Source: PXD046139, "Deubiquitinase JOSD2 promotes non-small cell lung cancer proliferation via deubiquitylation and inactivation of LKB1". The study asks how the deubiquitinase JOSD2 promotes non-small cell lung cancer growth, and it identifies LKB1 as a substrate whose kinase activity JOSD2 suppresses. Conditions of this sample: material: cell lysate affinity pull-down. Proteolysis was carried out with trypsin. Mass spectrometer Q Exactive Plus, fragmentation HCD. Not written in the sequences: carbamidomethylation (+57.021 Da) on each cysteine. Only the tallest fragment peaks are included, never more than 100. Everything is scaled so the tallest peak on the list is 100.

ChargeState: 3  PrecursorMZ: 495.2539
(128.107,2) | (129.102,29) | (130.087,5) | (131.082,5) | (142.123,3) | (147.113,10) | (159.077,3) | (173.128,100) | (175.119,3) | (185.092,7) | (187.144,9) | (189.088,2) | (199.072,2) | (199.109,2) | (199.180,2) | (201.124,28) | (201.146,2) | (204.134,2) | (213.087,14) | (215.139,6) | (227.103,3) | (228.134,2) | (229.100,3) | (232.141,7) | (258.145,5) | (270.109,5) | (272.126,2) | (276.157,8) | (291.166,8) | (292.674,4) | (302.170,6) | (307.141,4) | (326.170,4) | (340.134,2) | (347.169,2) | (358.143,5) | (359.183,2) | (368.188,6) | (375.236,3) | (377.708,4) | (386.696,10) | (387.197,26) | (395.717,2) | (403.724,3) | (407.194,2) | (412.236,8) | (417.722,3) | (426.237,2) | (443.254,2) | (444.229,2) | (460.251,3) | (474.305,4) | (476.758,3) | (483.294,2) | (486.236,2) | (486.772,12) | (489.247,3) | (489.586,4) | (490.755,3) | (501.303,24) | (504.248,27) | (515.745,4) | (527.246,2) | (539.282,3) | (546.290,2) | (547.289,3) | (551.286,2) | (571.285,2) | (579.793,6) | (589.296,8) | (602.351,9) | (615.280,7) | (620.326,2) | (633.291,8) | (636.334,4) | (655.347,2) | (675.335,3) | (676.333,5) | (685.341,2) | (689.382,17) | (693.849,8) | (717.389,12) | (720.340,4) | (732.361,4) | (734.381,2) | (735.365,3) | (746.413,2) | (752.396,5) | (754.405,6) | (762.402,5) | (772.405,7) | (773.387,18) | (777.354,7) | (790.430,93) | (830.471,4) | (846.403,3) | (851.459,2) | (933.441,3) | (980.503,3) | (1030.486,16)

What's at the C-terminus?
K, lysine.

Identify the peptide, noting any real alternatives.
PDIKPSNVEPMEK
Posterior probability: 0.99

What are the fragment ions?
y1 at 147.113; y2 at 276.157; y3 at 407.194; y4 at 504.248; y5 at 633.291; y6 at 732.361; y7 at 846.403; y8 at 933.441; y9 at 1030.486; y9^2 at 515.745; y10^2 at 579.793; y11^2 at 636.334; y12^2 at 693.849; b2 at 213.087; b3 at 326.170; b7 at 752.396; b8 at 851.459; b8^2 at 426.237; b9 at 980.503; b9^2 at 490.755; b10^2 at 539.282; y1-H2O at 129.102; y1-NH3 at 130.087; y2-H2O at 258.145; y4-H2O at 486.236; y5-H2O at 615.280; y10-NH3^2 at 571.285; y12-NH3^2 at 685.341; b7-H2O at 734.381; b7-NH3 at 735.365; b7-NH3^2 at 368.188; b8-NH3^2 at 417.722; a2 at 185.092; precursor-H2O^3 at 489.247; EPM-H2O internal at 340.134; EPM internal at 358.143; PSNVE internal at 527.246; precursor-H2O^3 iso1 at 489.586

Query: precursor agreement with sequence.
The theoretical value, m/z 495.2536, yields a relative error of +0.7 ppm.

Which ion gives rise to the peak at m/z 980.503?
m/z 980.503, ion b9, the first 9 residues (PDIKPSNVE), charge 1+.

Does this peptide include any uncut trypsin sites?
No site was missed.